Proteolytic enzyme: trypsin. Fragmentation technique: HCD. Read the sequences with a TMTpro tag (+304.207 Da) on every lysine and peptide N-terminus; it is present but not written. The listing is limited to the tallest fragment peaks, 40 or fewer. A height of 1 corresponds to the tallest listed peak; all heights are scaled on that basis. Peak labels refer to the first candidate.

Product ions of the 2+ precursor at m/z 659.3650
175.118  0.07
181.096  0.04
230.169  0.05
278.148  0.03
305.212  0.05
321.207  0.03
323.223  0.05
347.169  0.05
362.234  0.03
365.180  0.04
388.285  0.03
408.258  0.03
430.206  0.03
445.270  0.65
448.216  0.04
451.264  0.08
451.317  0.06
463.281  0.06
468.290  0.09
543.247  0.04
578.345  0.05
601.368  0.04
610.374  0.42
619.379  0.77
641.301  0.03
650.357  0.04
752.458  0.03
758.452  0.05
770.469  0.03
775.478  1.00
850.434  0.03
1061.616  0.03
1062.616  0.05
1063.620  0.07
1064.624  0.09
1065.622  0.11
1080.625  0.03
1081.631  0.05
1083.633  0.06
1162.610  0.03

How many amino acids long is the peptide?
The peptide has 9 residues.

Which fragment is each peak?
175.12 y1 +R
468.29 y4 +PPV
775.48 y7 +PPL
362.23 b1 +G
543.25 b2 +T[Phospho]
850.43 b5 +PPL
451.26 y4-17
758.45 y7-17
445.27 b2-98
752.46 b5-98
610.37 prec-98^2
650.36 prec-18^2
601.37 internal PPLPPV
305.21 tag ion

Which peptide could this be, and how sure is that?
#1 GT[Phospho]PPLPPVR, very likely, 95%

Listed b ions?
b1, b2 and b5.

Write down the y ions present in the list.
y1, y4 and y7.

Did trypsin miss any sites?
The peptide contains none.

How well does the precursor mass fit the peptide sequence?
Calc. m/z 659.3662, error -1.8 ppm.